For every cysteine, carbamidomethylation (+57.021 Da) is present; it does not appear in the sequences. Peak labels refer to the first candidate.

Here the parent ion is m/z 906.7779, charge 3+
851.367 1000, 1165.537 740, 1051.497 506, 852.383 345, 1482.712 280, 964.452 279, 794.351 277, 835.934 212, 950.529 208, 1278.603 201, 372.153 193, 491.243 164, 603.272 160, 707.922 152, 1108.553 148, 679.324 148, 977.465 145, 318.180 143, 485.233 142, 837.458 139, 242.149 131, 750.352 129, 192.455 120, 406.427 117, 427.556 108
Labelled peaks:
491.243 → y4+
679.324 → y6+
794.351 → y7+
851.367 → y8+
964.452 → y9+
1051.497 → y10+
1165.537 → y11+
1278.603 → y12+
1482.712 → y14+
372.153 → b4+
485.233 → b5+
1108.553 → b10+
977.465 → b9-H2O+
242.149 → internal-LQ
318.180 → internal-GFI
Peptide matches: {"NAADLYFSLLQGFINSLGDSTQESK": "almost certain, 99%"}
Modifications: none; Chemical formula: C120H184N30O42; Cleavages seen: 12 of 24; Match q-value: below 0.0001

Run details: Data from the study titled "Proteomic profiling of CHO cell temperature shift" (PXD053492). Origin (species): Cricetulus griseus. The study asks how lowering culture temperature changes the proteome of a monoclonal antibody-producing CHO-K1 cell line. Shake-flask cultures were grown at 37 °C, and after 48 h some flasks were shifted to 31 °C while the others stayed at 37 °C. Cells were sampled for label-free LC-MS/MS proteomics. Sample details: strain: CHO-K1 (monoclonal antibody producing); material: cells; medium: SFM-II; treatment: 37 °C (no shift). Proteins were subjected to digestion with trypsin. How were the spectra acquired? On Orbitrap Eclipse, using HCD.